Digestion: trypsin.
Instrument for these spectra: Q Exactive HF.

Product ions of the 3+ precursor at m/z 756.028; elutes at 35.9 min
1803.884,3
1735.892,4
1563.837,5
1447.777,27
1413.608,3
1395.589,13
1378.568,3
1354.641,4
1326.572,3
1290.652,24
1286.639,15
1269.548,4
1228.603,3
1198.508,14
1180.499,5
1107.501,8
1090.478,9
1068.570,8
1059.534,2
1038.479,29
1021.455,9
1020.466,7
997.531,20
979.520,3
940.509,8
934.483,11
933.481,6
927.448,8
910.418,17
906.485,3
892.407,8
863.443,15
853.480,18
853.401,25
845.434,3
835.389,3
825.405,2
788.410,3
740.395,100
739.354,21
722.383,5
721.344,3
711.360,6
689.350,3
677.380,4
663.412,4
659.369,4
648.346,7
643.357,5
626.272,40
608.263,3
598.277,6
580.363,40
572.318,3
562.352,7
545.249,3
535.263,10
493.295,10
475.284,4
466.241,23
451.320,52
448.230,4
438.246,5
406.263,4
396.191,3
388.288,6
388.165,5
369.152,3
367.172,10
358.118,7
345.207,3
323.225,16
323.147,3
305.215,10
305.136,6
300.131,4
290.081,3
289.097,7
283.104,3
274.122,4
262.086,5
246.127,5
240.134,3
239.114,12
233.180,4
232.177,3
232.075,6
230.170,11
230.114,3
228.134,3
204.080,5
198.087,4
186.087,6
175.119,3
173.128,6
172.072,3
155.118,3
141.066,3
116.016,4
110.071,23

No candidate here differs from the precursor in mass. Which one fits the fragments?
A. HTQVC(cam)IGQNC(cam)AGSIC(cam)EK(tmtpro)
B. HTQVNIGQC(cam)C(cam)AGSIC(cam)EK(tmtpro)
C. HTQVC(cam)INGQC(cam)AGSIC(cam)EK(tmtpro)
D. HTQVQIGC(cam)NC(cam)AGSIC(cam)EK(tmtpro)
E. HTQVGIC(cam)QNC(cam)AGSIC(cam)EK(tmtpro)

Choice C, HTQVC(cam)INGQC(cam)AGSIC(cam)EK(tmtpro). Looking at matched b and y ions, we get 18 for A, 16 for B, 20 for C, 16 for D and 16 for E.

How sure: 0.99
Matched peaks:
immonium H 110.071
NG internal 172.072
GQ internal 186.087
C(cam)A-CO internal 204.080
QV internal 228.134
TQ internal 230.114
C(cam)A internal 232.075
b2 239.114
C(cam)I-CO internal 246.127
C(cam)E-CO internal 262.086
C(cam)I internal 274.122
QC(cam) internal 289.097
C(cam)E internal 290.081
NGQ internal 300.131
intact tag 305.215
b3 367.172
QVC(cam) internal 388.165
a4 438.246
b4-H2O 448.230
y1 451.320
b4 466.241
y2-H2O 562.352
y2 580.363
a5 598.277
b5-H2O 608.263
b5 626.272
a6 711.360
b6-H2O 721.344
y3-H2O 722.383
b6 739.354
y3 740.395
a7 825.405
b7-H2O 835.389
b7 853.401
y4 853.480
b8-H2O 892.407
b8 910.418
y5 940.509
y6-H2O 979.520
y6 997.531
b9-H2O 1020.466
b9-NH3 1021.455
b9 1038.479
y7 1068.570
b10-H2O 1180.499
b10 1198.508
y8 1228.603
b11 1269.548
b12 1326.572
b13-H2O 1395.589
b13 1413.608